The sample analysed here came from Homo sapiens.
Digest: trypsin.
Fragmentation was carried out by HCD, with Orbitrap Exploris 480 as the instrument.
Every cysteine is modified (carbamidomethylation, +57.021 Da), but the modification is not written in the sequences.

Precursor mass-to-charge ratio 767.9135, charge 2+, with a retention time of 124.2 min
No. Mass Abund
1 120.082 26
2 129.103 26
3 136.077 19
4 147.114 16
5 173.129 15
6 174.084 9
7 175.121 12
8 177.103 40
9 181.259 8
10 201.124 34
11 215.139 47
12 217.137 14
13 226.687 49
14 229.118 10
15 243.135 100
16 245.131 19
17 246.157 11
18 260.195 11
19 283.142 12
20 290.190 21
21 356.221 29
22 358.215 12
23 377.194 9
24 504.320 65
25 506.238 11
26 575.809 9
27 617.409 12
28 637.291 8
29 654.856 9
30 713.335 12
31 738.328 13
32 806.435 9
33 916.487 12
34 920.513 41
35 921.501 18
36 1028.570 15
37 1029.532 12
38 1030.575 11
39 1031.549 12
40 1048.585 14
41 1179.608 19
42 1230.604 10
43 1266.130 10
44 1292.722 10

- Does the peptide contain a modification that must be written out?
  No, there is none to report.

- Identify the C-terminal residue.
  Lysine, written K.

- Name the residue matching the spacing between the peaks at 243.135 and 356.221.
  With a residue mass of 113.084, leucine or isoleucine (L/I) matches the gap of 113.086.

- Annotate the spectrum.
  147.114: y1, 260.195: y2, 504.320: y4, 617.409: y5, 920.513: y8, 1048.585: y9, 1179.608: y10, 243.135: b2, 356.221: b3, 129.103: y1-H2O, 1030.575: y9-H2O, 1031.549: y9-NH3, 215.139: a2, 217.137: internal LM-CO, 245.131: internal LM, 358.215: internal LPF, 120.082: imm(F)

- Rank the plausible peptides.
  IELMQSSELPFIK
Confidence: 0.99

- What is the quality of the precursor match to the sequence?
  The m/z should be 767.9129 in theory, so the error is +0.8 ppm.

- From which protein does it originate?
  Unconventional myosin-Ie (MYO1E, Q12965), residues 531 to 543.

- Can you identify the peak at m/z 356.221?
  m/z 356.221 is identified as b3, representing the first 3 residues (IEL), charge 1+.